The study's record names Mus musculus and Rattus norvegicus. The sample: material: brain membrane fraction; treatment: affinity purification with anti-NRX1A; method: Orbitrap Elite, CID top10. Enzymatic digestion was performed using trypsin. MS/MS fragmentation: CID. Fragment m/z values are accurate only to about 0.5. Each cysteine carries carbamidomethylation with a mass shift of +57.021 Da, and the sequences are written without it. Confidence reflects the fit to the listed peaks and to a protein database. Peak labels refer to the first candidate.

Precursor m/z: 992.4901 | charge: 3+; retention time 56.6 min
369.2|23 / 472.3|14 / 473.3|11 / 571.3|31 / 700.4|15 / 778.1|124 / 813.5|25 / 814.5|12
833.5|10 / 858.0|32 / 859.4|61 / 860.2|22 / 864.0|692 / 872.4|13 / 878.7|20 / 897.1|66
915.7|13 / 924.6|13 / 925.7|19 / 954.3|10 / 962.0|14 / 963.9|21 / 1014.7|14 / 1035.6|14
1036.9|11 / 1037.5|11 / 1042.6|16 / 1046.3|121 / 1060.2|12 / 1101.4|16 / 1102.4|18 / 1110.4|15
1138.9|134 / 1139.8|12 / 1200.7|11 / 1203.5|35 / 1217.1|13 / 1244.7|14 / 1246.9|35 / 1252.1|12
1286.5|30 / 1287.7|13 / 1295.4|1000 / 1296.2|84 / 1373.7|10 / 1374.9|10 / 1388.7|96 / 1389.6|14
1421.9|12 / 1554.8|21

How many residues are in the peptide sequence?
The peptide has 27 residues.

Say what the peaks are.
813.5 y7 | 1554.8 y14 | 778.1 y14 2+ | 859.4 y15 2+ | 1046.3 y18 2+ | 1246.9 y22 2+ | 1295.4 y23 2+ | 864.0 y23 3+ | 897.1 y24 3+ | 369.2 b4-H2O | 1138.9 y20 2+ or b21 2+ | 814.5 y7 13C

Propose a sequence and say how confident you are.
TVSVPSEGQFPEYPQEGTTKLEVPAER
Match confidence: 0.99